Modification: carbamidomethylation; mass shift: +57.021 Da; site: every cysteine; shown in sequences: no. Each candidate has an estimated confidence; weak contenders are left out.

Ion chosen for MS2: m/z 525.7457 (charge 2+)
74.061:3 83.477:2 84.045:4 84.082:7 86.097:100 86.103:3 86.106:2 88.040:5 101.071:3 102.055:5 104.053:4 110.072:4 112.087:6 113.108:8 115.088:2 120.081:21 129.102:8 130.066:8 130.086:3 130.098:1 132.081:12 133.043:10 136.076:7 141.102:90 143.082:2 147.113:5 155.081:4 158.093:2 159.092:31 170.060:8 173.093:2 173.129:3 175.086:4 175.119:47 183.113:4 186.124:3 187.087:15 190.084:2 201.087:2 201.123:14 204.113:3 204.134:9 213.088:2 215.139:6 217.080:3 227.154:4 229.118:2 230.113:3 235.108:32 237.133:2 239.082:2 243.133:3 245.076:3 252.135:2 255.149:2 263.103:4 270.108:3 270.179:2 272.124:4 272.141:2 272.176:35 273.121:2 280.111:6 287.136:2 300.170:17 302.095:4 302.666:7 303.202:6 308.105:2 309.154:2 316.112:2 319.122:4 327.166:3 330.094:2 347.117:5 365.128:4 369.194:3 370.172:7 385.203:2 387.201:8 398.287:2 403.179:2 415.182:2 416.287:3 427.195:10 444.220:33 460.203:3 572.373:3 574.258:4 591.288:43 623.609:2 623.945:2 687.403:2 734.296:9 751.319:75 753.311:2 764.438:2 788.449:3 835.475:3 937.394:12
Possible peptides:
  IWCFGPDR 0.99
Modifications: only the fixed ones
Formula: C48H67N13O12S
Error: +1.5 ppm
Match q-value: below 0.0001
Protein match: Elongation factor 2 (EmuJ_000865300, A0A068Y960)
Order not fixed by the main ion series: P6-D7
Annotation:
- y1 +R, 175.119
- y3 +PD, 387.201
- y4 +G, 444.220
- y5 +F, 591.288
- y6 +C, 751.319
- y7 +W, 937.394
- b2 +IW, 300.170
- b3 +C, 460.203
- y1-NH3, 158.093
- y2-NH3, 273.121
- y3-NH3, 370.172
- y4-NH3, 427.195
- y5-NH3, 574.258
- y6-NH3, 734.296
- a2, 272.176
- internal-GP, 155.081
- internal-PD, 213.088
- internal-GPD, 270.108
- internal-CF-CO, 280.111
- internal-CF, 308.105
- internal-WC-CO, 319.122
- internal-WC, 347.117
- internal-CFG, 365.128
- immonium L/I, 86.097
- immonium D, 88.040
- immonium R-NH3, 112.087
- immonium F, 120.081
- immonium C(cam), 133.043
- immonium W, 159.092
Likely interfering peptide: DFTDGVLVGK (2+, m/z 525.78): y1 147.113, y2 204.134, b2 263.103, y3 303.202, y4 416.287, y6 572.373, y7 687.403, y8 788.449

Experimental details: The sample material stems from Echinococcus multilocularis. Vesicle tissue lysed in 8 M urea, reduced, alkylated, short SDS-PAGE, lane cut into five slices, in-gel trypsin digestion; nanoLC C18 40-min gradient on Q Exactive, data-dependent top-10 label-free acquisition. Protein digestion was performed with trypsin. Acquired with HCD fragmentation.